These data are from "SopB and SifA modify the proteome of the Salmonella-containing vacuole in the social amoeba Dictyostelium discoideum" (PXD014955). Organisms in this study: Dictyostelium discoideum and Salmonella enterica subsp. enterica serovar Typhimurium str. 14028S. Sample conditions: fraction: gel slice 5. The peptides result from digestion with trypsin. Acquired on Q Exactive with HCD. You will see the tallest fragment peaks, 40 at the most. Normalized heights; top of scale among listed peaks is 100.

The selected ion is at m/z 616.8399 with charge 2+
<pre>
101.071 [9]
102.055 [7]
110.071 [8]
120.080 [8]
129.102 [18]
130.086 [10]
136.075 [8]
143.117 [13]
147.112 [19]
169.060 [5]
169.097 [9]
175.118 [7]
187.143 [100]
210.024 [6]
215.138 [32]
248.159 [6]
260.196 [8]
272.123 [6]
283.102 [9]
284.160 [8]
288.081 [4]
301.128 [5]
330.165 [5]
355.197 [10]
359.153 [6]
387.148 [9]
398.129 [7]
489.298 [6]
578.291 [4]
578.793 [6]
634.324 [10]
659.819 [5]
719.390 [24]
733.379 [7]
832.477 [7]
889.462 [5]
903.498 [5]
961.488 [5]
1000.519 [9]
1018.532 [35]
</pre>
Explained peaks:
- 101.07: imm Q
- 102.06: imm E
- 129.10: y1-H2O
- 130.09: y1-NH3
- 147.11: y1
- 187.14: a2
- 215.14: b2
- 248.16: y2
- 330.17: b3
- 359.15: internal-TEQ
- 489.30: y4
- 719.39: y6
- 832.48: y7
- 903.50: y8
- 1000.52: y9-H2O
- 1018.53: y9
Call: TLS(fo)AITEQITK
Match confidence: very likely, 90%
Next best: n/a
Monoisotopic mass: 1231.6660 Da | Precursor error: -0.6 ppm | Explained intensity: 63% | Bond coverage: 7 of 10 | Protein's organism: Dictyostelium discoideum | Order taken from the database: T1-L2, T6-E7, Q8-I9